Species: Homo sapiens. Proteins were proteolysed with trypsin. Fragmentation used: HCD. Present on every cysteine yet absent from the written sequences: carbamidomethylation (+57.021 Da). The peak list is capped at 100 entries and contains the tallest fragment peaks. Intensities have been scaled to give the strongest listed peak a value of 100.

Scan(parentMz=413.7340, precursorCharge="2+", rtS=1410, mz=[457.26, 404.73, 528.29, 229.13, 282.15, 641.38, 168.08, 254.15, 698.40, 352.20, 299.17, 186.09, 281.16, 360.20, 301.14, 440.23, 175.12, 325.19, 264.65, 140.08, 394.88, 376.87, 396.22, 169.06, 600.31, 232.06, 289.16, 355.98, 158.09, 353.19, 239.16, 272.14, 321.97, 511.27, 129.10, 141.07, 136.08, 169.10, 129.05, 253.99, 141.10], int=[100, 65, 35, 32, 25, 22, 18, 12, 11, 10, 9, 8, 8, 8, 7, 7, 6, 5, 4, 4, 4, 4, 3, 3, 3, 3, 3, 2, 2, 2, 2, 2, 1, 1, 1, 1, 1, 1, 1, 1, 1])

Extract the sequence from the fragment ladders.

The neutral mass calculated from the precursor m/z 413.7340 and charge 2+ is 825.453 Da.

y series, read from the C-terminus, starting from water plus a proton (19.018):
y1 175.12: +156.10 = R
y2 289.16: +114.04 = N
y3 360.20: +71.04 = A
y4 457.26: +97.06 = P
y5 528.29: +71.03 = A
y6 641.38: +113.09 = L/I
y7 698.40: +57.02 = G
End of the y ladder to MH+: 128.06 = Q

b series from the N-terminal end, starting value H+ (1.007):
b2 186.09: +185.08 = tentatively A + N, or G + Q, order unknown
b3 299.17: +113.08 = L/I

Assigned peptide QGLAPANR, theoretical mass 825.446 Da. Telling L from I takes more than these masses.

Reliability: 99%
Explained peaks: 457.26 = y4 | 404.73 = precursor-H2O++ | 528.29 = y5 | 229.13 = y4++ | 282.15 = b3-NH3 | 641.38 = y6 | 168.08 = b2-H2O | 698.40 = y7 | 352.20 = b4-H2O | 299.17 = b3 | 186.09 = b2 | 281.16 = b3-H2O | 360.20 = y3 | 440.23 = y4-NH3 | 175.12 = y1 | 264.65 = y5++ | 169.06 = b2-NH3 | 289.16 = y2 | 158.09 = a2 | 353.19 = b4-NH3 | 272.14 = y2-NH3 | 511.27 = y5-NH3 | 169.10 = int. AP | 141.10 = int. AP-CO